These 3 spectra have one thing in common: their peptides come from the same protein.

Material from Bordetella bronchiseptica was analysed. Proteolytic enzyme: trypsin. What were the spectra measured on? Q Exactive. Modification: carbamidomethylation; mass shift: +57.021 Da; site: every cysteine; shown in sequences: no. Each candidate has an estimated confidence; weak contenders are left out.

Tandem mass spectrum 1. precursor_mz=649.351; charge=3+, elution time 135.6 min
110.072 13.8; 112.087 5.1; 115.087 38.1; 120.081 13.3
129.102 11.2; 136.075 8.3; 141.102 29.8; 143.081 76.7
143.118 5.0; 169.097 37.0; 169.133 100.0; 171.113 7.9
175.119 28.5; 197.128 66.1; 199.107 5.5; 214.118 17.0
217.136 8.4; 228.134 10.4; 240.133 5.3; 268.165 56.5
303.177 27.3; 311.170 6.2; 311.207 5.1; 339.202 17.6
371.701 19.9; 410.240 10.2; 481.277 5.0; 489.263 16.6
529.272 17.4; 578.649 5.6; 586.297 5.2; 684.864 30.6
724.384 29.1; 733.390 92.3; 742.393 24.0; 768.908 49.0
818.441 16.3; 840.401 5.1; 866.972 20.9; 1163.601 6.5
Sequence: AAAPVAPPTLSLDGRPEQR [99%]
Annotated peaks:
Imm-R-NH3 112.09
a2 115.09
internal-AP-CO 141.10
b2 143.08
internal-VA-CO 143.12
internal-AP 169.10
internal-PV-CO 169.13
internal-VA 171.11
y1 175.12
internal-PV 197.13
internal-PT 199.11
b3 214.12
internal-AAP 240.13
internal-APV 268.17
y2 303.18
b4 311.17
internal-AAPV 339.20
y6++ 371.70
b5 410.24
b6 481.28
y4 529.27
y12++ 684.86
y6-H2O 724.38
y13++ 733.39
y6 742.39
y14++ 768.91
y15++ 818.44
y7-NH3 840.40
y16++ 866.97

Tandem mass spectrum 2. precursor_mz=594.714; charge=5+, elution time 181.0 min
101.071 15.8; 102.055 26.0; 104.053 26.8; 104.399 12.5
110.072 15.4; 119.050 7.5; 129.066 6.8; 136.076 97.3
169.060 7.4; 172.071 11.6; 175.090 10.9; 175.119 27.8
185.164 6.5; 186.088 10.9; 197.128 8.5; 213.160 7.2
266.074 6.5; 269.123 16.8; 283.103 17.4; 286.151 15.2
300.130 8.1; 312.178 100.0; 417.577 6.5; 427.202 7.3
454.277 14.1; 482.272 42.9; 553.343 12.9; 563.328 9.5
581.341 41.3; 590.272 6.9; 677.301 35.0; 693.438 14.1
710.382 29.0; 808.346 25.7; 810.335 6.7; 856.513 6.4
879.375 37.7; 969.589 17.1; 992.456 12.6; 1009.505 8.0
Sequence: ERPVVENGQIVIRPINYLAMSYDHR [99%]
Annotated peaks:
Imm-Q 101.07
a1 102.06
Imm-M 104.05
Imm-H 110.07
Imm-Y 136.08
internal-NG 172.07
y1 175.12
internal-IV-CO 185.16
internal-GQ 186.09
internal-PV 197.13
internal-IV 213.16
b2-NH3 269.12
b2 286.15
internal-NGQ 300.13
y2 312.18
y3 427.20
a4 454.28
b4 482.27
a5 553.34
b5-H2O 563.33
b5 581.34
y4 590.27
y5 677.30
b6 710.38
y6 808.35
y7 879.38
y8 992.46
b9 1009.51

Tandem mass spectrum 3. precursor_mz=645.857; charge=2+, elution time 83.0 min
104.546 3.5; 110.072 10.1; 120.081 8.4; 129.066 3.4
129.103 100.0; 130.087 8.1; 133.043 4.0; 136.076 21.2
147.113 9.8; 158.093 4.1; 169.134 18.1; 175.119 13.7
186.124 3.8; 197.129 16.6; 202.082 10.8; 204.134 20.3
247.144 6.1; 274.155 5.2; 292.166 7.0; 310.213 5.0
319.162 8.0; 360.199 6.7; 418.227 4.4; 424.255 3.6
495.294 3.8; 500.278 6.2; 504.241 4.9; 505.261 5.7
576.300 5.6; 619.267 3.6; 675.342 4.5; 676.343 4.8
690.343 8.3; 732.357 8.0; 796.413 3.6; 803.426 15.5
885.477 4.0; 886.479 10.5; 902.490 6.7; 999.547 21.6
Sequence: KYPVLNASVDGK [99%]
Annotated peaks:
y1-H2O 129.10
y1-NH3 130.09
Imm-Y 136.08
y1 147.11
y2-H2O 186.12
y2 204.13
b2-H2O 274.16
b2 292.17
internal-PVL 310.21
y3 319.16
y4 418.23
internal-PVLN 424.26
internal-PVLNA 495.29
y10++ 500.28
y5 505.26
y6 576.30
y7 690.34
y8 803.43
y9-NH3 885.48
y9 902.49
y10 999.55

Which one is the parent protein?
Dihydrolipoyllysine-residue succinyltransferase (L490_3436, A0ABR4REN2).

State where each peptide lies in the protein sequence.
AAAPVAPPTLSLDGRPEQR (31-49), KYPVLNASVDGK (119-130), ERPVVENGQIVIRPINYLAMSYDHR (224-248).

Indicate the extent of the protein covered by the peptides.
They account for 56 of the protein's 276 residues (20%).